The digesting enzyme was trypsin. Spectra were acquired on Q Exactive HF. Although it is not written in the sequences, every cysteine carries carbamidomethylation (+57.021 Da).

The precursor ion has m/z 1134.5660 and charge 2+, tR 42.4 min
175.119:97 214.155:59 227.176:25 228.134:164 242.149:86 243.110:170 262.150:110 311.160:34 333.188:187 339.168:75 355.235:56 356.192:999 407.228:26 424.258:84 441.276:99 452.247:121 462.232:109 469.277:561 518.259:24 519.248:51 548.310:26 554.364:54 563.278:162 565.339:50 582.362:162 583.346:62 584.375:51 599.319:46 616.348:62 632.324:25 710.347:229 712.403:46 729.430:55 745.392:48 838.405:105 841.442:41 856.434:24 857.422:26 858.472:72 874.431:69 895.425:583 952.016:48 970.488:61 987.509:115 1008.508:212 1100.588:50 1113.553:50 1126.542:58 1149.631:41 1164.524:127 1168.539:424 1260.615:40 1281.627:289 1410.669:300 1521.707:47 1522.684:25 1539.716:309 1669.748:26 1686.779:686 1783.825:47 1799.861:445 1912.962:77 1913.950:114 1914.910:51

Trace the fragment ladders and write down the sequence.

The precursor at m/z 1134.5660, charge 2+, has a neutral mass of 2267.117 Da.

y ladder as read from the C-terminus, with water plus a proton (19.018) as the base:
y1 175.119: +156.101 = R
y2 262.150: +87.031 = S
y3 333.188: +71.038 = A
y4 462.232: +129.044 = E
y5 563.278: +101.046 = T
y6 710.347: +147.069 = F
y7 838.405: +128.058 = Q
y8 895.425: +57.020 = G
y9 1008.508: +113.083 = L/I
y10 1168.539: +160.031 = C(+57.02)
y11 1281.627: +113.088 = L/I
y12 1410.669: +129.042 = E
y13 1539.716: +129.047 = E
y14 1686.779: +147.063 = F
y15 1799.861: +113.082 = L/I
y16 1912.962: +113.101 = L/I
Last y ion to MH+: 355.16 = a gap (residues unknown)

Reading the b ions from the N-terminus, with a proton (1.007) as the start:
b2 228.134: +227.127 = a gap, perhaps A + R, or L/I + N, or Q + V
b3 356.192: +128.058 = Q
b4 469.277: +113.085 = L/I
b5 582.362: +113.085 = L/I
b6 729.430: +147.068 = F
b7 858.472: +129.042 = E
b8 987.509: +129.037 = E
b9 1100.588: +113.079 = L/I
b10 1260.615: +160.027 = C(+57.02)

Result: <227.127>QLLFEELCLGQFTEASR, incomplete where a mass is shown. L = Leu or Ile.

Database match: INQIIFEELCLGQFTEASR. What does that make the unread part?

227.127 Da is IN, whose residues add up to 227.127.
Calculated mass 2267.126 Da; observed 2267.117 Da.

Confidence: 98%
Annotated peaks:
175.119 y1
262.150 y2
333.188 y3
462.232 y4
563.278 y5
710.347 y6
838.405 y7
895.425 y8
1008.508 y9
1168.539 y10
1281.627 y11
1410.669 y12
1539.716 y13
1686.779 y14
1799.861 y15
1912.962 y16
228.134 b2
356.192 b3
469.277 b4
582.362 b5
729.430 b6
858.472 b7
987.509 b8
1100.588 b9
1260.615 b10
1521.707 y13-H2O
1522.684 y13-NH3
1669.748 y14-NH3
339.168 b3-NH3
452.247 b4-NH3
565.339 b5-NH3
712.403 b6-NH3
841.442 b7-NH3
970.488 b8-NH3
554.364 a5
214.155 int QI-CO
227.176 int II
242.149 int QI
243.110 int NQ
355.235 int QII
519.248 int IFEE
1913.950 y16 iso1